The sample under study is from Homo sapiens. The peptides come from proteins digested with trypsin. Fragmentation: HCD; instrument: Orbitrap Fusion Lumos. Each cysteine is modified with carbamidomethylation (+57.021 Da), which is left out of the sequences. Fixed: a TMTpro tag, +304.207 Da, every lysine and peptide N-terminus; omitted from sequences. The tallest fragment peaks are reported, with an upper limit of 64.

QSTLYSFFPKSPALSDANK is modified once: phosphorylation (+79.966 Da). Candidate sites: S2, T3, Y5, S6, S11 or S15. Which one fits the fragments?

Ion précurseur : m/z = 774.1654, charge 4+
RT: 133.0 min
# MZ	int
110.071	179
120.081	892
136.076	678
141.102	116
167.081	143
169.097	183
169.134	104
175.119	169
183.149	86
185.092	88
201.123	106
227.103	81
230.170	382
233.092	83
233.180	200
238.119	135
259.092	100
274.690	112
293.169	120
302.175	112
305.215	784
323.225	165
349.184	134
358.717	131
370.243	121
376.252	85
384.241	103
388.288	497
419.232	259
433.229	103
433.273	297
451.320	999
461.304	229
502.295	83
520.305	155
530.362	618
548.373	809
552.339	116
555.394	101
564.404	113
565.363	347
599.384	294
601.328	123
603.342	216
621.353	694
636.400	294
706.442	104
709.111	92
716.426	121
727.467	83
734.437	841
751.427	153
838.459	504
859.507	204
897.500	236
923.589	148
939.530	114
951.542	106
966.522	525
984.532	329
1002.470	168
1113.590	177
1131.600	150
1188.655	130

Agreement with y5 at 838.459 and y6 at 951.542 is found for S11 but not for S15. Judged by b6 at 984.532 and b7 at 1131.600, the fit is to S11 and not to S6. With the modification on S11 there is a fit to b5 at 897.500, b6 at 984.532 and b7 at 1131.600; with it on Y5 there is not. The site of modification is S11; the peptide is QSTLYSFFPKS(ph)PALSDANK.

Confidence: near certain, 99%
Explained peaks:
imm. F: 120.081
imm. Y: 136.076
internal PA-28: 141.102
internal PA: 169.097
internal LS: 201.123
intact tag: 305.215
b1: 433.273
y1: 451.320
b2-18: 502.295
b2: 520.305
internal PK: 530.362
y2: 565.363
b3-18: 603.342
b3: 621.353
y3: 636.400
a4: 706.442
b4-18: 716.426
b4: 734.437
y4: 751.427
y5: 838.459
y11-98^2: 859.507
b5: 897.500
y6: 951.542
b6-18: 966.522
b6: 984.532
b7-18: 1113.590
b7: 1131.600
y9-98: 1188.655